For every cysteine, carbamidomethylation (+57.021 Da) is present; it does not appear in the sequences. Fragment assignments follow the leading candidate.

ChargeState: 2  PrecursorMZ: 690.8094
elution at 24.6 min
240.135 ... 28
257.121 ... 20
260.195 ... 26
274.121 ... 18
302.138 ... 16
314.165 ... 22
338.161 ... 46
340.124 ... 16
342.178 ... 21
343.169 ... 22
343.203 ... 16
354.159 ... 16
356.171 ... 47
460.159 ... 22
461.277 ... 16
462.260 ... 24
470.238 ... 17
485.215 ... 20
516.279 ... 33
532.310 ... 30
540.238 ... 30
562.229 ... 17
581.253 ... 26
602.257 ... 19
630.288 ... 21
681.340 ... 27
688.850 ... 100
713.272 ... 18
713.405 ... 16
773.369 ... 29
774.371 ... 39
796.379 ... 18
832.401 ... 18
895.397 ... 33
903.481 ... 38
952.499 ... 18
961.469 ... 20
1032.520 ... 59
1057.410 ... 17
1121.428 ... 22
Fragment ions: {"y2 +LK": 260.195, "y4 +SD": 462.260, "b3 +AFH": 356.171, "b4 +E": 485.215, "b10": 1121.428, "y8-CH4SO": 832.401, "b3-H2O": 338.161}
Possible sequences:
* AFHETM(+15.99)ADSDLK | strong, 90%
Molecular formula: C58H89N15O22S
Share of listed intensity explained: 19%
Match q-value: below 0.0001
From protein: 26S proteasome non-ATPase regulatory subunit 2 homolog A (RPN1A, Q9SIV2)
Location: 102-113
Taxon: Arabidopsis thaliana
Precursor neutral mass: 1379.604 Da

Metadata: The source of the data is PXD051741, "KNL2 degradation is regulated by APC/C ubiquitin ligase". The sample was sourced from Arabidopsis thaliana. The sample was digested using trypsin. The measurements were made on maXis.